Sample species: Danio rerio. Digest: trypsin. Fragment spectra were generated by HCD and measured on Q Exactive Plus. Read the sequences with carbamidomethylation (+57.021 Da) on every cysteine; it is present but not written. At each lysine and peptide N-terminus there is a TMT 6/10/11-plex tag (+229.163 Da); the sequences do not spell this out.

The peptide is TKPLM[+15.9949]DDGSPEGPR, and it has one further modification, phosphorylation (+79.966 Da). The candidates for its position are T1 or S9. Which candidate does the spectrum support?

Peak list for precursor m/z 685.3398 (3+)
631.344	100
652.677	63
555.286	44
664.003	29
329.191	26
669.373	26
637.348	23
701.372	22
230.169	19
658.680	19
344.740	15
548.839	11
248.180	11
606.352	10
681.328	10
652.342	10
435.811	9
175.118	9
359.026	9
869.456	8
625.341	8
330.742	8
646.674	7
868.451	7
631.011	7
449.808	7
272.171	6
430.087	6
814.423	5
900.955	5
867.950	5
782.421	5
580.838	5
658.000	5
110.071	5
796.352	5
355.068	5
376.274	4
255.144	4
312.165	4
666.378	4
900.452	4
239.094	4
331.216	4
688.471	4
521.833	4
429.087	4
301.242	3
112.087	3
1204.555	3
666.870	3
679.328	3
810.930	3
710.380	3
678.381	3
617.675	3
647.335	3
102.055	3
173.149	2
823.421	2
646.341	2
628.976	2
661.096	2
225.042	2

The residue carrying it is S9: TKPLM[+15.9949]DDGS[+79.9663]PEGPR. Checked against b2^2+ at 344.740, b4^2+ at 449.808 and b6^2+ at 580.838: S9 fits, no fit for T1.

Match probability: 99%
Fragment matches: imm E 102.055, imm R-17 112.087, y1 175.118, intact tag 230.169, y2-17 255.144, y2 272.171, y3-17 312.165, y3 329.191, b1 331.216, b2^2+ 344.740, b4^2+ 449.808, y5 555.286, b6^2+ 580.838, precursor-98^3+ 652.677, precursor-64^3+ 664.003, precursor-18^3+ 679.328, y7-98 681.328, b2 688.471, b9-98^2+ 701.372, y8-98 796.352, b11-98^2+ 814.423